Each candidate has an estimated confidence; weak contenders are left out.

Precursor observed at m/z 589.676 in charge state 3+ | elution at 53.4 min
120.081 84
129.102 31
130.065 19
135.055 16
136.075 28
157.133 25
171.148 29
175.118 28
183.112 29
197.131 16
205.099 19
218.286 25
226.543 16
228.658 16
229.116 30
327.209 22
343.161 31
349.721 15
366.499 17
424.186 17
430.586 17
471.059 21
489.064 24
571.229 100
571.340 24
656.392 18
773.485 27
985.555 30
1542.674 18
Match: IDNIAVRPDGTLLLTR
Reliability: 0.90
Other candidates: none found
Mods: none
Share of listed intensity explained: 24%
Bonds covered: 7 of 15
Precursor neutral mass: 1766.006 Da
Order not shown by the fragments: I1-D2, A5-V6, P8-D9, G10-T15
Annotation:
- y1, 175.118
- b2, 229.116
- b3, 343.161
- y10(2+), 571.340
- y12(2+), 656.392
- y7, 773.485
- y9, 985.555

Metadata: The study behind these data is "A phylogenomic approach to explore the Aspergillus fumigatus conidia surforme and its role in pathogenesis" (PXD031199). Sample details: material: conidial surface peptides (trypsin shaving); medium: potato dextrose agar. Proteins were subjected to digestion with trypsin. Spectrometer: Q Exactive HF.